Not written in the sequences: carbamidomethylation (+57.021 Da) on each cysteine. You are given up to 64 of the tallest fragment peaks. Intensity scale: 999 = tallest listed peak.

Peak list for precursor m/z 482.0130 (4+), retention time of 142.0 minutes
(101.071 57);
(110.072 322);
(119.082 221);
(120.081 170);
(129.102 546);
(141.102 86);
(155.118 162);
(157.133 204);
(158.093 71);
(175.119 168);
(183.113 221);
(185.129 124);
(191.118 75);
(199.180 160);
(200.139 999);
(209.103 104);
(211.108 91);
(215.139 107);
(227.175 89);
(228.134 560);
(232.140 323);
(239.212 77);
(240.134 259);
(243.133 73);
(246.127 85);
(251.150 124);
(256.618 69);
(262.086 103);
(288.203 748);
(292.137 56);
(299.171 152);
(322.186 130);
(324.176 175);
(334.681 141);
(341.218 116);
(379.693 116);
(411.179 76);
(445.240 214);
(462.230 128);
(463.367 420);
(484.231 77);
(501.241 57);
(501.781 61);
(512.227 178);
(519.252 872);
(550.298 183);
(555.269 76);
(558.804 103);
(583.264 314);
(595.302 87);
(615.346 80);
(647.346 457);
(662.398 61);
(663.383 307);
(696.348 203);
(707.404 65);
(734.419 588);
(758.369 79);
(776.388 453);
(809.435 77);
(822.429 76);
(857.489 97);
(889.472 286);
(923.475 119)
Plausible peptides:
* TCLHAILNILEKGTEGR 0.99
PTMs: only the fixed ones
Error: +1.5 ppm
Share of listed intensity explained: 62%
Precursor neutral mass: 1924.023 Da
Stretches of unproven order: T1-C2, L3-H4, T14-E15
Assigned peaks: 175.119 (y1), 232.140 (y2), 462.230 (y4), 519.252 (y5), 647.346 (y6), 324.176 (y6^2), 776.388 (y7), 889.472 (y8), 445.240 (y8^2), 501.781 (y9^2), 558.804 (y10^2), 615.346 (y11^2), 707.404 (y13^2), 262.086 (b2), 512.227 (b4), 256.618 (b4^2), 583.264 (b5), 292.137 (b5^2), 696.348 (b6), 809.435 (b7), 923.475 (b8), 158.093 (y1-17), 501.241 (y5-18), 379.693 (y7-18^2), 484.231 (a4), 555.269 (a5), 157.133 (int(AI-28)), 185.129 (int(AI)), 199.180 (int(IL-28)), 200.139 (int(LN-28)), 209.103 (int(HA)), 215.139 (int(LE-28)), 227.175 (int(IL)), 228.134 (int(LN)), 243.133 (int(LE)), 251.150 (int(LH)), 322.186 (int(LHA)), 341.218 (int(ILN)), 411.179 (int(CLH)), 110.072 (imm. H)

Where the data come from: Organism of origin: Homo sapiens. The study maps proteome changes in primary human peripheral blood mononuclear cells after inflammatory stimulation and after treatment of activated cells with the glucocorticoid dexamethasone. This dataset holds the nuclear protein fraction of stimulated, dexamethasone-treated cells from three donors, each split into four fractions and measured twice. Conditions of this sample: material: peripheral blood mononuclear cells; treatment: inflammatory stimulation plus dexamethasone; extract: nuclear proteins; method: Q Exactive LC-MS/MS. Proteins were proteolysed with trypsin. How were the ions fragmented? By HCD.